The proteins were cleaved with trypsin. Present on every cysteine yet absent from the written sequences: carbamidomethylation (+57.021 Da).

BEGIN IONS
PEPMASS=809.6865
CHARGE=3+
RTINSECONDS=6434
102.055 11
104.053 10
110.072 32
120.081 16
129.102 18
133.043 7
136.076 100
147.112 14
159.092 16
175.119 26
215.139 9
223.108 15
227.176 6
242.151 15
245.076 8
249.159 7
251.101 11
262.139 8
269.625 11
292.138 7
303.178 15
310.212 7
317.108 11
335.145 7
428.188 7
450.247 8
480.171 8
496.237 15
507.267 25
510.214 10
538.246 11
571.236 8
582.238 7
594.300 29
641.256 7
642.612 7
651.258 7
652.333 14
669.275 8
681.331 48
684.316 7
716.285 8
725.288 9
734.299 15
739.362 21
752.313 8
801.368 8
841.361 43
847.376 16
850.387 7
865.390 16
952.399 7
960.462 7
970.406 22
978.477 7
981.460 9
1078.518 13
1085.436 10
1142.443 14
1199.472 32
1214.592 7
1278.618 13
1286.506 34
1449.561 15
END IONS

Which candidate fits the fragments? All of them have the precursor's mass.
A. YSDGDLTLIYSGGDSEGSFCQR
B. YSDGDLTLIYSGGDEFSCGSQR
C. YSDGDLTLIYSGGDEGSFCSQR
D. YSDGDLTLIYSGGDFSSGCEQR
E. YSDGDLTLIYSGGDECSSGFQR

E

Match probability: 99%
Peak assignments: 136.08: immonium Y, 681.33: y6, 841.36: y7, 1286.51: y12, 1199.47: y11, 594.30: y5, 175.12: y1, 507.27: y4, 970.41: y8, 865.39: b8, 847.38: b8-H2O, 120.08: immonium F, 303.18: y2, 1449.56: y13, 223.11: a2, 734.30: b7-H2O, 1142.44: y10, 102.06: immonium E, 317.11: int. SGGD, 251.10: b2, 1085.44: y9, 215.14: int. LT, 725.29: y13²⁺, 716.29: y13-H2O²⁺, 245.08: int. DE, 450.25: y3, 752.31: b7, 978.48: b9, 960.46: b9-H2O, 952.40: y8-H2O, 651.26: b6, 133.04: immonium C(cam), 227.18: int. LI
Likely also present: MTVAHMWFDNQIHEADTTENQSGVSFDK/4 at m/z 810.36, with 147.11: y1, 262.14: y2, 496.24: y4, 652.33: y6, 739.36: y7, 981.46: y9